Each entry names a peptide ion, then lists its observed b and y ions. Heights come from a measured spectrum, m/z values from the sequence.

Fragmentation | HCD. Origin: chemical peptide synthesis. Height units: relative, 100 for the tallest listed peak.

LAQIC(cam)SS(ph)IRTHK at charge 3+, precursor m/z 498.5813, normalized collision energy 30
185.128|100 <b2>; 591.279|92 <y9^2>;
690.826|81 <y11^2>; 313.187|70 <b3>;
534.736|68 <y8^2>; 147.113|29 <y1>;
655.308|26 <y10^2>; 541.320|20 <y4>;
654.405|16 <y5>; 327.706|12 <y5^2>;
1068.466|12 <y8>; 908.435|11 <y7>;
454.721|10 <y7^2>; 284.172|8 <y2>;
385.219|7 <y3>; 411.205|6 <y6^2>;
1181.550|6 <y9>; 426.271|5 <b4>;
821.403|5 <y6>; 674.316|3 <b11^2>

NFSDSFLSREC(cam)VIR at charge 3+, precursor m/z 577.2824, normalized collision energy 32
734.864|100 <y12^2>; 633.835|36 <y10^2>;
691.348|28 <y11^2>; 808.398|11 <y13^2>;
516.785|10 <y8^2>; 590.319|10 <y9^2>;
175.119|7 <y1>; 460.243|7 <y7^2>;
262.119|6 <b2>; 416.727|2 <y6^2>;
547.302|2 <y4>; 676.345|1 <y5>

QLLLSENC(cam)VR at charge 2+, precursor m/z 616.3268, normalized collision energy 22
764.336|100 <y6>; 877.420|48 <y7>;
990.504|48 <y8>; 242.150|32 <b2>;
355.234|31 <b3>; 677.304|23 <y5>;
439.213|15 <y7^2>; 548.261|15 <y4>;
468.318|12 <b4>; 495.755|11 <y8^2>;
175.119|9 <y1>; 434.218|4 <y3>;
274.187|3 <y2>; 555.350|3 <b5>;
552.298|2 <y9^2>; 1103.588|2 <y9>;
1057.535|1 <b9>

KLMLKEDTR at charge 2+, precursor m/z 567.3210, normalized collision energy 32
276.167|100 <y2>; 892.456|44 <y7>;
858.475|28 <b7>; 761.415|23 <y6>;
648.331|21 <y5>; 1005.540|17 <y8>;
175.119|12 <y1>; 503.273|12 <y8^2>;
446.731|10 <y7^2>; 520.236|10 <y4>;
242.186|8 <b2>; 486.311|7 <b4>;
373.227|6 <b3>; 391.194|4 <y3>;
614.406|3 <b5>; 324.669|2 <y5^2>;
381.211|2 <y6^2>; 959.523|2 <b8>;
743.448|1 <b6>

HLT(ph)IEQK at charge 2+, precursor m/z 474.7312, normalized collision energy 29
251.150|100 <b2>; 147.113|33 <y1>;
674.291|31 <b5>; 275.171|26 <y2>;
517.298|14 <y4>; 404.214|12 <y3>;
432.164|9 <b3>; 802.349|9 <b6>;
545.248|6 <b4>; 811.396|4 <y6>

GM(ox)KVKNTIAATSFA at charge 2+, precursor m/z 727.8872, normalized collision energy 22
683.363|100 <b13^2>; 674.365|19 <b6>;
888.497|11 <b8>; 959.534|10 <b9>;
496.240|7 <y5>; 567.277|7 <y6>;
432.228|5 <b4>; 205.064|3 <b2>;
560.323|3 <b5>; 625.859|3 <y12^2>;
1023.547|3 <y10>; 333.159|2 <b3>;
566.313|2 <b11^2>; 775.413|2 <b7>;
1122.615|2 <y11>; 680.361|1 <y7>